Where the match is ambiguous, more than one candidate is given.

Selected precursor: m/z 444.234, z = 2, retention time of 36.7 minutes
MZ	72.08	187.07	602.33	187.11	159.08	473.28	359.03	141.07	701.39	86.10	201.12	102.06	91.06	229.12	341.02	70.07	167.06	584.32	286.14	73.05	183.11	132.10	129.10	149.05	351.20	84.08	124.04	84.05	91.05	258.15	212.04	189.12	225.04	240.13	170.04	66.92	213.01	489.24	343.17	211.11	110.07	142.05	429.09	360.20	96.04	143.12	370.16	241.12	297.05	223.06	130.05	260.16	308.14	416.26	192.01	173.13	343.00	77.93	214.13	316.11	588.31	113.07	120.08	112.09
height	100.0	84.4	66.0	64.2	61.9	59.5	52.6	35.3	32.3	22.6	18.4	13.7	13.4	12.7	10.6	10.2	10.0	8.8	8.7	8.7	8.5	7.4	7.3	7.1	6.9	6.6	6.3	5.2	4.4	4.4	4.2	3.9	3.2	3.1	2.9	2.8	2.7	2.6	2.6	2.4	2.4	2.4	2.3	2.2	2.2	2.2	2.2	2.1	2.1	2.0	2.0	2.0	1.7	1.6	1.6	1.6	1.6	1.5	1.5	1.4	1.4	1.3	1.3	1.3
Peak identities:
72.08	imm. V
187.07	b2
602.33	y6
159.08	a2
473.28	y5
701.39	y7
86.10	imm. L/I
201.12	internal-EV-CO
102.06	imm. E
229.12	internal-EV
584.32	y6-H2O
286.14	b3
132.10	y1
351.20	y7²⁺
84.05	imm. E-H2O
258.15	a3
189.12	y2
343.17	internal-EGR
211.11	internal-EV-H2O
260.16	y3
416.26	y4
214.13	internal-GR
112.09	imm. R-NH3
Possible sequences: {"GEVEGRAGL": "very strong"}
Chemical formula: C36H62N12O14 | Calculated mass: 886.4508 Da | Intensity explained: 63% | Organism: Homo sapiens | Precursor neutral mass: 886.453 Da | Order taken from the database: G1-E2

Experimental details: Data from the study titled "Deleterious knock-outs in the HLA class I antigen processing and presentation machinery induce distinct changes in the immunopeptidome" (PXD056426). The analysed material came from Homo sapiens. HLA-I complexes immunoprecipitated with cross-linked W6/32 antibody from 10^8 cells, C18 desalting, iRT spike-in; Easy-nLC 1200 with 450 mm C18 column, 120 min gradient, Q Exactive HF-X, DDA Top20 and DIA. The sample: strain: HAP1; material: cultured cells; extract: HLA class I immunopeptides (W6/32 immunoprecipitation). These peptides were analyzed without prior protease digestion. Precursor fragmentation: HCD.